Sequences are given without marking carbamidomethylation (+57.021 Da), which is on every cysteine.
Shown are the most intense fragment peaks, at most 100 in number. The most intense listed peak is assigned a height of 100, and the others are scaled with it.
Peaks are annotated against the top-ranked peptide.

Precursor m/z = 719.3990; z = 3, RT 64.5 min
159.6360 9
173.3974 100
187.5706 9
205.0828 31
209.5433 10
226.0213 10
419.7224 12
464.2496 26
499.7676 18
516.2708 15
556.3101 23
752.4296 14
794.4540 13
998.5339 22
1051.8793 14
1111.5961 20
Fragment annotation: 205.0828 [y(2)], 998.5339 [b(11)], 1111.5961 [b(12)]
Sequence: SALQNAASIAALLLTTEALVAD, probability 60%; or other, probability 40%
Precursor neutral mass: 2155.175 Da

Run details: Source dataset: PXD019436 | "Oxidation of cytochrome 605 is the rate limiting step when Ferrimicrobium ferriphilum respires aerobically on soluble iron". Species of origin: Ferrimicrobium acidiphilum DSM 19497. Conditions of this sample: run type: fraction series; strain: DSM 19497; material: cells; fraction: basic reverse phase fraction 06. Digestion: trypsin. Recorded with HCD fragmentation (instrument: Orbitrap Fusion).